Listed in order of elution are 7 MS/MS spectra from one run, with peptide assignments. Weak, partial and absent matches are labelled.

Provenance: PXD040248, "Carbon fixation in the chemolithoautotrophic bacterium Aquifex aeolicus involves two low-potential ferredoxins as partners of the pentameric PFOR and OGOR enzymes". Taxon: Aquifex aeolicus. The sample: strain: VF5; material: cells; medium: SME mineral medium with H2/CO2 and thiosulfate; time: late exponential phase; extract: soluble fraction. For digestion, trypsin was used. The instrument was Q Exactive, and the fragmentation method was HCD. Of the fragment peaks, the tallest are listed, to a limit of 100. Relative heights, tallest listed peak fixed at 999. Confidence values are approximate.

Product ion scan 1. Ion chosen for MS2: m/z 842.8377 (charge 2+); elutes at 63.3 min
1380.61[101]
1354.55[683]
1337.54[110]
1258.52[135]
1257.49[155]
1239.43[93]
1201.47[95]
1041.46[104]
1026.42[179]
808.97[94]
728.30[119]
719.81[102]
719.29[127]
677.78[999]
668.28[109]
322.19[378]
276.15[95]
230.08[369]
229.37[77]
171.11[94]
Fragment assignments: 322.19 y_2, 668.28 y_5, 1026.42 y_8, 1257.49 y_10, 1354.55 y_11, 677.78 y_11 2+, 728.30 y_12 2+, 230.08 b_2, 719.29 y_12-H2O 2+
Match: DNTPGC[Propionamide]TQEAC[Carbamidomethyl]DFR (0.40)

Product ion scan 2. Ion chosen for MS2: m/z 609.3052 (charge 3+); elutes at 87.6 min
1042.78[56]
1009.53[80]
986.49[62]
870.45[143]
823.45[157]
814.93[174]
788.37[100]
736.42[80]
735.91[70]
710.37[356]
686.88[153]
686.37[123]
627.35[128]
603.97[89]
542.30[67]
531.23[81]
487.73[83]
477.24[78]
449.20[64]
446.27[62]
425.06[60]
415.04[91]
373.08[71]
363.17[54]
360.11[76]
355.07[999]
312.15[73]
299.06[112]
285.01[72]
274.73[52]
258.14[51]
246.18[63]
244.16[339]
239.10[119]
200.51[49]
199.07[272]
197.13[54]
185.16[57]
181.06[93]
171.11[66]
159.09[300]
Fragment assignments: 244.16 y_2, 446.27 y_4, 710.37 y_6, 823.45 y_7, 1009.53 y_8, 542.30 b_5, 159.09 imm. W
Match: GKEQVNC[Carbamidomethyl]WITYTTPK isolated at M+1 (0.90)

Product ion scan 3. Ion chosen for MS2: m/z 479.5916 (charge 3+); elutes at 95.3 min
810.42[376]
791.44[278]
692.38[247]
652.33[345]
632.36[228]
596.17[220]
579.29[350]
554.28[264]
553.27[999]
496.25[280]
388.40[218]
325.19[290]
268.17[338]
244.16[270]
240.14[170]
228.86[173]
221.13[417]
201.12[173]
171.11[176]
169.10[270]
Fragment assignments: 496.25 y_4, 553.27 y_5, 652.33 y_6, 810.42 y_8
Match: EGAIGVVSAVGTGYR isolated at M+1 (0.90)

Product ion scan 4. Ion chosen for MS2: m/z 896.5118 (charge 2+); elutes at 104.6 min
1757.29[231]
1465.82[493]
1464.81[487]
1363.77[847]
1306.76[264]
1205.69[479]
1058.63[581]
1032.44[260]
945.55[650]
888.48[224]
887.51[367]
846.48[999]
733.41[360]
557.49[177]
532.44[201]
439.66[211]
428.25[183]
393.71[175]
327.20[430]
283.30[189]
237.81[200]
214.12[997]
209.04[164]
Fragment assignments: 1058.63 y_9, 1205.69 y_10, 1306.76 y_11, 1363.77 y_12, 1464.81 y_13, 214.12 b_2, 327.20 b_3, 428.25 b_4, 846.48 b_8, 945.55 b_9, 887.51 parent-NH3 2+, 1465.82 y_13 13C
Match: VNLTGTFLVTQNSLRK isolated at M+1 (0.99)

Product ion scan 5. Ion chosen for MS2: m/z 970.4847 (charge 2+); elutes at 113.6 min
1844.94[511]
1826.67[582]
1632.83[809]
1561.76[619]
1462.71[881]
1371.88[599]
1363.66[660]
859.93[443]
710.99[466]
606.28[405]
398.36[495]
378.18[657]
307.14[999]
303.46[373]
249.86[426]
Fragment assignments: 307.14 y_2, 378.18 y_3, 1363.66 b_13, 1462.71 b_14, 1561.76 b_15, 1632.83 b_16
Match: SFTGEDVREGLTAVVAC[Carbamidomethyl]K isolated at M+1 (0.60)

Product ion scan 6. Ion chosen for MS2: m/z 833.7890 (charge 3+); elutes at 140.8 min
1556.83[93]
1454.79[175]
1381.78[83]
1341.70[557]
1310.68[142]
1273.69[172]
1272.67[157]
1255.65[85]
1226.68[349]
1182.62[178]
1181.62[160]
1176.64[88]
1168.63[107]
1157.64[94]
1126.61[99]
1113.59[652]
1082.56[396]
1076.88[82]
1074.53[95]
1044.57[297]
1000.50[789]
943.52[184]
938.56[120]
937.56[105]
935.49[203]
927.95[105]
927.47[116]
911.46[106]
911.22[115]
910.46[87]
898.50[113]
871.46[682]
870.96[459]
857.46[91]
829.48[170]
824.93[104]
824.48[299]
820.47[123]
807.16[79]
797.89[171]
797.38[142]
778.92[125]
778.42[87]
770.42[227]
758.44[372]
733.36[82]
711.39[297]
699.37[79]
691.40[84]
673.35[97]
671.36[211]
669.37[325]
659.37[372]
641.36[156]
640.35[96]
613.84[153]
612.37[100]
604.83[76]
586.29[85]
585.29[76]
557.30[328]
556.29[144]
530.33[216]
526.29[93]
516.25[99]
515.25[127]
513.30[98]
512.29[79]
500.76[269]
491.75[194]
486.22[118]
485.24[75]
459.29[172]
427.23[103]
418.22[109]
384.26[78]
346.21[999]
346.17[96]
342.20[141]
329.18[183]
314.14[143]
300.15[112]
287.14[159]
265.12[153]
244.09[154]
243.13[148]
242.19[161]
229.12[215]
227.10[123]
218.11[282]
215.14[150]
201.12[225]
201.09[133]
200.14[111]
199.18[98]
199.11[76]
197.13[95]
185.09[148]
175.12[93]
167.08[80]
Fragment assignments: 218.11 y_2, 346.21 y_3, 459.29 y_4, 530.33 y_5, 659.37 y_6, 758.44 y_7, 829.48 y_8, 943.52 y_9, 1044.57 y_10, 1157.64 y_11, 1272.67 y_12, 485.24 b_4, 556.29 b_5, 669.37 b_6, 770.42 b_7, 871.46 b_8, 1000.50 b_9, 500.76 b_9 2+, 1113.59 b_10, 557.30 b_10 2+, 1226.68 b_11, 613.84 b_11 2+, 1341.70 b_12, 671.36 b_12 2+, 1454.79 b_13, 778.42 b_14 2+, 870.96 b_16 2+, 1176.64 b_22 2+, 201.09 y_2-NH3, 329.18 y_3-NH3, 513.30 y_5-NH3, 641.36 y_6-H2O, 1255.65 y_12-NH3, 427.23 b_8-H2O 2+, 491.75 b_9-H2O 2+, 604.83 b_11-H2O 2+, 197.13 int IT-H2O, 200.14 int KA, 201.12 int ID-CO, 215.14 int IT, 229.12 int ID, 242.19 int LK, 243.13 int EL, 287.14 int TNA, 300.15 int AVE, 342.20 int LID, 384.26 int ALKA, 778.92 b_14 2+ 13C
Match: ARQEAITTELIDITNAVEALKAQ isolated at M+1 (0.99)

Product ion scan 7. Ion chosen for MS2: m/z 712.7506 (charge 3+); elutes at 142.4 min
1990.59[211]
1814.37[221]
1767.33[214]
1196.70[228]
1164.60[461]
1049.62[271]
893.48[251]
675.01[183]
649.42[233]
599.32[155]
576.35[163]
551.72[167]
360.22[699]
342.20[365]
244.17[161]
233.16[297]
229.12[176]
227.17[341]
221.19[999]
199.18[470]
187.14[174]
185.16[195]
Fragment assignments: 187.14 y_3 2+, 649.42 y_5, 1049.62 y_9, 1196.70 y_10, 227.17 b_2, 342.20 b_3, 199.18 a_2
Match: LLDLVGNLTFSEAIYLLLK isolated at M+1 (0.90)